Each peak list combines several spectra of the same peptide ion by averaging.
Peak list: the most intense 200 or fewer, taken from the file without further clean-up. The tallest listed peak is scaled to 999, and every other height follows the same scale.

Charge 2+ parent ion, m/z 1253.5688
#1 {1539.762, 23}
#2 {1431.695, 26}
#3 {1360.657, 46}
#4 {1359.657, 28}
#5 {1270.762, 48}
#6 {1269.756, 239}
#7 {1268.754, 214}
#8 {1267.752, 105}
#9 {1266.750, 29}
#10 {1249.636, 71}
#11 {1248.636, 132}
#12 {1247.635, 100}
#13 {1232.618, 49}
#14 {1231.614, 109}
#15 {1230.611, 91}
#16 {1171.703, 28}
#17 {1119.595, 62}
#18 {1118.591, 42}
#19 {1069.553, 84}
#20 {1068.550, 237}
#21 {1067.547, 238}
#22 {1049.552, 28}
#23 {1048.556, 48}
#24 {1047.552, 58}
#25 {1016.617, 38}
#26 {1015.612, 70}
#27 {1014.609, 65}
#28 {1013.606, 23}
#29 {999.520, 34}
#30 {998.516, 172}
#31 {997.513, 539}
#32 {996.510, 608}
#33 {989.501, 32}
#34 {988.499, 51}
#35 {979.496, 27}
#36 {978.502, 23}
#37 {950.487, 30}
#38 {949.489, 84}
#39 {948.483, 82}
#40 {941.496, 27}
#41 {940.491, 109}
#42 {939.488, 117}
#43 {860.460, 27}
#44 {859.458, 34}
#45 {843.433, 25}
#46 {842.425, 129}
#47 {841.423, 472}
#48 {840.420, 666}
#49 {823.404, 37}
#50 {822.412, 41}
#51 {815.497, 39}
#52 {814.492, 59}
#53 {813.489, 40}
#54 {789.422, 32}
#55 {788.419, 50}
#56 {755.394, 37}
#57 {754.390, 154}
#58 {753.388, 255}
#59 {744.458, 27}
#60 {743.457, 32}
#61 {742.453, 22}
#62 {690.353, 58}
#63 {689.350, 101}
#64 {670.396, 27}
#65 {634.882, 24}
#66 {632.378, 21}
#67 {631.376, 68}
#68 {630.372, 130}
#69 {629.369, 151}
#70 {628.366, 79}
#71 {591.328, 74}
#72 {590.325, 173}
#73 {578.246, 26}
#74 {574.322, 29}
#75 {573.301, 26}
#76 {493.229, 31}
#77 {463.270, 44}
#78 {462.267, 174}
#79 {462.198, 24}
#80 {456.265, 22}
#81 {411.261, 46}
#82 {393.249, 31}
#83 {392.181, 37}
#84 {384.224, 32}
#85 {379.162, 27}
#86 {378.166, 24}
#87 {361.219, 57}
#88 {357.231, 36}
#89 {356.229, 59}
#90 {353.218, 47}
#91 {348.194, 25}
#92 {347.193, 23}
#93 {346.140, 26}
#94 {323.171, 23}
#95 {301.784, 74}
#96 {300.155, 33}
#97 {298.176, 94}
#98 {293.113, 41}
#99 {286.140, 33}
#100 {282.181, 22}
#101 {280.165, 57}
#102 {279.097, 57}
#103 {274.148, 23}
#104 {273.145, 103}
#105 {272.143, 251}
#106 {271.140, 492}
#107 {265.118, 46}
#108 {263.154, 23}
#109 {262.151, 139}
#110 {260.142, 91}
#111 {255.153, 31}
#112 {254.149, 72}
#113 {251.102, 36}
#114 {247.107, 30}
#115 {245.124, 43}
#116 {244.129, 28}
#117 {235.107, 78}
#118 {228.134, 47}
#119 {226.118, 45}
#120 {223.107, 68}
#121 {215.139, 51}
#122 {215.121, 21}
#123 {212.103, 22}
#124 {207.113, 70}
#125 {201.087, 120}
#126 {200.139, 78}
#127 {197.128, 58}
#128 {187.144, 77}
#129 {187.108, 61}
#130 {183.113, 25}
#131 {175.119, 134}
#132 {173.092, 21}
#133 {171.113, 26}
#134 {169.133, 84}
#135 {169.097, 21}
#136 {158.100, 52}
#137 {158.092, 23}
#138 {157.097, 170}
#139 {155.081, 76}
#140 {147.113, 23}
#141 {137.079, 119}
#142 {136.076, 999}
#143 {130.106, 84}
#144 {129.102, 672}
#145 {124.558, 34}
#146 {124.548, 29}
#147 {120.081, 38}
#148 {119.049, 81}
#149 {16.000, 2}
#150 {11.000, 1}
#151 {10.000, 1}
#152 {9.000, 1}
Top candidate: KPVT[+79.9663]LY[+79.9663]DVAEYAGVSYQTVSR (confidence 99%)
Mods: phosphorylation on T4 and phosphorylation on Y6; Formula: C106H166N26O40P2; Intensity explained: 48%; From protein: Lactose operon repressor (lacI, P03023); Position in protein: 2-22; Species: Escherichia coli
Peak annotations: 136.076 imm(Y), 137.079 imm(Y)+i, 158.092 y1-NH3, 175.119 y1, 226.118 int. GVS-H2O, 228.134 int. AGV, 244.129 int. GVS, 245.124 y2-NH3, 262.151 y2, 263.154 y2+i, 286.140 int. DVA, 300.155 int. VAE, 361.219 y3, 379.162 int. SYQ, 462.267 y4, 463.270 y4+i, 573.301 y5-NH3, 590.325 y5, 591.328 y5+i, 753.388 y6, 754.390 y6+i, 755.394 y6+2i, 822.412 y7-H2O, 823.404 y7-H2O+i, 840.420 y7, 841.423 y7+i, 842.425 y7+2i, 843.433 y7+3i, 939.488 y8, 940.491 y8+i, 941.496 y8+2i, 996.510 y9, 997.513 y9+i, 998.516 y9+2i, 999.520 y9+3i, 1067.547 y10, 1068.550 y10+i, 1069.553 y10+2i, 1230.611 y11, 1231.614 y11+i, 1232.618 y11+2i, 1359.657 y12, 1360.657 y12+i

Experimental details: Derived from Escherichia coli. MS/MS fragmentation: HCD.